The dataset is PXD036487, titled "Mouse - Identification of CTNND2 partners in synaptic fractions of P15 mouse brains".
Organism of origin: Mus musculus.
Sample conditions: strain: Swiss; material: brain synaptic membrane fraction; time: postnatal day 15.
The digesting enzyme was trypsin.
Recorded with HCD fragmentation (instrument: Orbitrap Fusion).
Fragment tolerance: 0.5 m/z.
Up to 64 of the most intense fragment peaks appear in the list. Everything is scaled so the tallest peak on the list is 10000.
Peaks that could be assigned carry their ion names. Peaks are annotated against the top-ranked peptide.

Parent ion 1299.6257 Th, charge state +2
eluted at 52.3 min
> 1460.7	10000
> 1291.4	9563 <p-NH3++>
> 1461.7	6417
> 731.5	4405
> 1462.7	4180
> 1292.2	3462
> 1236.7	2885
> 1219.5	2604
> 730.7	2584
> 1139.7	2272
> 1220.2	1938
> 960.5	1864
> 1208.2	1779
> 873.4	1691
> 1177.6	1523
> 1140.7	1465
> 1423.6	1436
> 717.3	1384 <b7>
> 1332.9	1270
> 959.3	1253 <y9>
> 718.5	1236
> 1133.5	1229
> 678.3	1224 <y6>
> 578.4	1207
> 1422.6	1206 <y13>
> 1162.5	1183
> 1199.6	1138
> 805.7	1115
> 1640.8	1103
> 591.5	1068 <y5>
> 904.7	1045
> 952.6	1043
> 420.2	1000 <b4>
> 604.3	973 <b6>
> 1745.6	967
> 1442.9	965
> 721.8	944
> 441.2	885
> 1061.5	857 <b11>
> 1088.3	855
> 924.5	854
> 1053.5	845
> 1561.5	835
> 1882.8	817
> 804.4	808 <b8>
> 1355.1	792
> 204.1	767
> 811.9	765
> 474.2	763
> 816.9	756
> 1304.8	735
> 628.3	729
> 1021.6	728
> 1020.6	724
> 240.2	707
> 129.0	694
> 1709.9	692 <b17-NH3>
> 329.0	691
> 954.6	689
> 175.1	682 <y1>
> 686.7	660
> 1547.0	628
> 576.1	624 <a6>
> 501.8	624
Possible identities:
1. KGYALALSGTVDNFSDSGHSEISSR | high, 90%
Modified residues: none
Molecular formula: C110H172N32O41
Error: +0.4 ppm
Explained intensity: 21%
Bonds covered: 10 of 24
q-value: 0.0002
Source protein: Rap guanine nucleotide exchange factor 2 (Rapgef2, Q8CHG7)
Position in protein: 1126-1150
Organism: Mus musculus
Precursor neutral mass: 2597.237 Da